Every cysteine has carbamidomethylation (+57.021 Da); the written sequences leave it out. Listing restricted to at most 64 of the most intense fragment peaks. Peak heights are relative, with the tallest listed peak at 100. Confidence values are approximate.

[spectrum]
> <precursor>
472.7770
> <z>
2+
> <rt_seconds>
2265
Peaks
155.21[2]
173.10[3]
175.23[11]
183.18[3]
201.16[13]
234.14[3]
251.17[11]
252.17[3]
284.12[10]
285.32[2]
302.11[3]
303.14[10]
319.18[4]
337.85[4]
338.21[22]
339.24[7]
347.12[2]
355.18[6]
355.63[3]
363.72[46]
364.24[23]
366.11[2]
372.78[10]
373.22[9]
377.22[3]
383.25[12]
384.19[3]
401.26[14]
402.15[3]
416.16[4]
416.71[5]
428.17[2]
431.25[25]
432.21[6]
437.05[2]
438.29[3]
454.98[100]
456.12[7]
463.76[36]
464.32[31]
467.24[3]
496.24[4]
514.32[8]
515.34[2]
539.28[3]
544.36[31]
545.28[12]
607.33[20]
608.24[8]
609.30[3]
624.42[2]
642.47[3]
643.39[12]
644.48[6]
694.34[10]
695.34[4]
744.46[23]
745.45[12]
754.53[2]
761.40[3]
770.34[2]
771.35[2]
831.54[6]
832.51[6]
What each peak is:
y1	175.23
y2	303.14
y3	431.25
y4	544.36
y5	643.39
y6	744.46
y6^2	372.78
y7	831.54
b2	201.16
b3	302.11
b4	401.26
b5	514.32
b6	642.47
y6-H2O^2	363.72
b2-H2O	183.18
b3-H2O	284.12
b4-H2O	383.25
b5-H2O	496.24
b6-H2O	624.42
a2	173.10
precursor-H2O^2	463.76
b4-H2O iso1	384.19
b4 iso1	402.15
y3 iso1	432.21
b5 iso1	515.34
y4 iso1	545.28
y5 iso1	644.48
y6 iso1	745.45
Proposed sequence: ISTVLQQR (confidence 99%)
PTMs: none
Chemical formula: C40H73N13O13
Explained intensity: 50%
Protein match: SEC7 domain-containing protein (AB1Y20_019404, A0AB34JSI1)
Organism: Prymnesium parvum
Order taken from the database: none

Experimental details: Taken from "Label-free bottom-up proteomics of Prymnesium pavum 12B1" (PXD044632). Organism(s): Prymnesium parvum. Conditions of this sample: strain: 12B1; material: lyophilized cell pellet; extract: tryptic peptides (urea/SDS lysate). The proteins underwent trypsin digestion. Data were collected with CID fragmentation on Orbitrap Fusion. Expect fragment mass errors of up to 0.5 m/z.